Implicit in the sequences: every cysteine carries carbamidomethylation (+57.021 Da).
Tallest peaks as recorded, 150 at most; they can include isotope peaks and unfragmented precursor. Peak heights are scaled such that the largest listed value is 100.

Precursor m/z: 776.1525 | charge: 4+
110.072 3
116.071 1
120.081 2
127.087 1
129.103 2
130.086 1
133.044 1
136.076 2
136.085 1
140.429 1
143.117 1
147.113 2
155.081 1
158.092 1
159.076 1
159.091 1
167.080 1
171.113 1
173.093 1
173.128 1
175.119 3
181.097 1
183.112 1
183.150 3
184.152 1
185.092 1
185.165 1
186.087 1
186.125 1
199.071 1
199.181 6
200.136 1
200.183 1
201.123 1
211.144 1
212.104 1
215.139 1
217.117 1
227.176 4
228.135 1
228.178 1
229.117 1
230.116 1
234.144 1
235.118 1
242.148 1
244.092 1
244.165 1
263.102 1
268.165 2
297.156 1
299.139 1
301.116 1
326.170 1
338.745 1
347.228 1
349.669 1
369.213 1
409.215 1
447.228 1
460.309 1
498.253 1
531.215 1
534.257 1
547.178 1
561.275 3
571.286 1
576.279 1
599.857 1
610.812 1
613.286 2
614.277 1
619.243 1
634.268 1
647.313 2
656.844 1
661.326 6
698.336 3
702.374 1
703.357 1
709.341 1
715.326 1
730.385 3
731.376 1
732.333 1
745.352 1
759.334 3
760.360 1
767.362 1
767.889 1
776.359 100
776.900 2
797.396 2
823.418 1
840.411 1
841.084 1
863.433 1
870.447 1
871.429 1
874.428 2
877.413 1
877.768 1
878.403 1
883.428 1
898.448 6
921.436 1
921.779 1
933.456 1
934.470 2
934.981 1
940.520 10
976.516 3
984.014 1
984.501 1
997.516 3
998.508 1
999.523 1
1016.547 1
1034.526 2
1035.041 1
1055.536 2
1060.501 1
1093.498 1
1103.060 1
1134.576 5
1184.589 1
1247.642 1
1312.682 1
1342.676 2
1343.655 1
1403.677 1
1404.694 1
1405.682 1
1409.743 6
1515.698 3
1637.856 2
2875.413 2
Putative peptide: ILLDQGQEHTVETPHGVLHVTVHGSGNAR
Match probability: 0.99
Alternative assignments: none found
Precursor error: +0.2 ppm
Matched intensity: 21%
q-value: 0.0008
Source protein: Protein NDRG2 (ndrg2, Q5PR98)
Position in protein: 33-61
Measured neutral mass: 3100.581 Da
Order not shown by the fragments: D4-Q5, G6-E8, E12-T13, P14-H15, G16-V17, G24-A28
Fragment ions: 898.448 y9; 199.181 a2; 1134.576 y11; 227.176 b2; 976.516 b28+++; 110.072 Imm-H; 175.119 y1; 698.336 y7; 997.516 y10; 561.275 y6; 2875.413 y27; 934.470 y18++; 1034.526 b9; 1637.856 y16; 797.396 y8; 984.501 b18++; 349.669 y7++; 921.436 y26+++; 200.183 a2 13C; 158.092 y1-NH3; 228.178 b2 13C; 1247.642 y12; 702.374 y14++; 301.116 internal-DQG; 840.411 y24+++; 1103.060 y21++; 984.014 y19++

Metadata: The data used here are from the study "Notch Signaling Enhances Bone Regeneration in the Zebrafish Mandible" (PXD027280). The origin of the sample is Danio rerio. Homogenized mandible tissue protein (200 µg) digested by FASP with LysC and trypsin, C18 desalted; nanoUPLC 180 min reversed-phase gradient on Q Exactive HF, positive ESI, Top15 data-dependent HCD. The sample: material: regenerating mandible tissue. Digestion enzyme: trypsin. The peptides were measured on Q Exactive HF. Peaks come from MaxQuant's processed lists, in which most multiply charged fragments are given as 1+.